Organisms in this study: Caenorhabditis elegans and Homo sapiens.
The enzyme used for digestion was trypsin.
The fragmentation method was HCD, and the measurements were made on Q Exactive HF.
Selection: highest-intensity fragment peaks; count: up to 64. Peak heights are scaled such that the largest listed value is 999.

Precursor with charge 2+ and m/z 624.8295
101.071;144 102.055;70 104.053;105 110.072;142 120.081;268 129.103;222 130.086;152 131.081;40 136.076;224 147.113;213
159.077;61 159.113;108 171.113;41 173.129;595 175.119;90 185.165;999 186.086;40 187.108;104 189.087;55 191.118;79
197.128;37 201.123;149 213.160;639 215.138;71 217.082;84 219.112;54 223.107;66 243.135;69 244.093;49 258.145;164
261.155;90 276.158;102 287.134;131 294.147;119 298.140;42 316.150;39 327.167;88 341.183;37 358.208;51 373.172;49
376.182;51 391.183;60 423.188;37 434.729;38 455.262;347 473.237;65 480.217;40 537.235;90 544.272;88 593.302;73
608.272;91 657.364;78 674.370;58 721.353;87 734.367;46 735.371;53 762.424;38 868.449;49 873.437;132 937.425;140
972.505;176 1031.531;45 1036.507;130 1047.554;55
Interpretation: VIVSELANEM[Oxidation]K
Estimated probability: 99%
Modified residues: oxidation on M10
Chemical formula: C53H93N13O19S
Theoretical neutral mass: 1247.6431 Da
Mass error: +1.0 ppm
Intensity explained: 46%
Backbone bonds with an ion: 8 of 10
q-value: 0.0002
Species: Caenorhabditis elegans
Measured neutral mass: 1247.644 Da
Stretches of unproven order: V1-I2, S4-E5
Peak assignments: 147.113: y1, 294.147: y2, 423.188: y3, 537.235: y4, 608.272: y5, 721.353: y6, 937.425: y8, 1036.507: y9, 213.160: b2, 129.103: y1-H2O, 130.086: y1-NH3, 473.237: y4-CH4SO, 544.272: y5-CH4SO, 873.437: y8-CH4SO, 972.505: y9-CH4SO, 185.165: a2, 298.140: internal-VSE-H2O, 316.150: internal-VSE, 102.055: imm E, 104.053: imm M